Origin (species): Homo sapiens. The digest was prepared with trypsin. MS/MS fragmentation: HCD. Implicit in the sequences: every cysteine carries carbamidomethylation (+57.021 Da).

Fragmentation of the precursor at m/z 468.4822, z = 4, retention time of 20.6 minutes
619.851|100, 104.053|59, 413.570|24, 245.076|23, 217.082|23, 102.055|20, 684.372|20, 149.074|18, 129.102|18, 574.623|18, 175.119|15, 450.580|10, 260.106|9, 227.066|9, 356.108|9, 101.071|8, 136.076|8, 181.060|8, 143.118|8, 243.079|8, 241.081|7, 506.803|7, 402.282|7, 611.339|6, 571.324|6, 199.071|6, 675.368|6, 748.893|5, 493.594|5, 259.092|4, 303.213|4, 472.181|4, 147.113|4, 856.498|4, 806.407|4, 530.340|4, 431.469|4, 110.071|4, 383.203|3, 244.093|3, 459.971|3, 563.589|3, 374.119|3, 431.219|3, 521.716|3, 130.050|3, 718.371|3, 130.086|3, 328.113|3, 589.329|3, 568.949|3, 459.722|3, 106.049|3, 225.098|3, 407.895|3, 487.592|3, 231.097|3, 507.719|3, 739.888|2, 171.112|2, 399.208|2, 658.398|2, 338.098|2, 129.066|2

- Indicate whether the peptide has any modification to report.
  No modifications to list.

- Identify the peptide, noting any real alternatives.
  MQDEEPERPTGAQVKR
Conf.: very strong, 99%

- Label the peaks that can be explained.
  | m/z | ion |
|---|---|
| 175.12 | y1 |
| 303.21 | y2 |
| 402.28 | y3 |
| 530.34 | y4 |
| 658.40 | y6 |
| 856.50 | y8 |
| 506.80 | y9^2 |
| 571.32 | y10^2 |
| 619.85 | y11^2 |
| 413.57 | y11^3 |
| 684.37 | y12^2 |
| 748.89 | y13^2 |
| 806.41 | y14^2 |
| 260.11 | b2 |
| 611.34 | y11-NH3^2 |
| 675.37 | y12-H2O^2 |
| 739.89 | y13-H2O^2 |
| 243.08 | b2-NH3 |
| 129.07 | int GA |
| 217.08 | int DE-CO |
| 227.07 | int DE-H2O |
| 231.10 | int EE-CO |
| 241.08 | int EE-H2O |
| 244.09 | int QD |
| 245.08 | int DE |
| 259.09 | int EE |
| 356.11 | int DEE-H2O |
| 374.12 | int DEE |
| 383.20 | int PER |
| 101.07 | imm(Q) |
| 102.06 | imm(E) |
| 104.05 | imm(M) |

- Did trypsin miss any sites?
  Yes: after K15 (1 in all).

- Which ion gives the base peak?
  Peak at m/z 619.851, assigned y11^2: the last 11 residues (PERPTGAQVKR), charge 2+.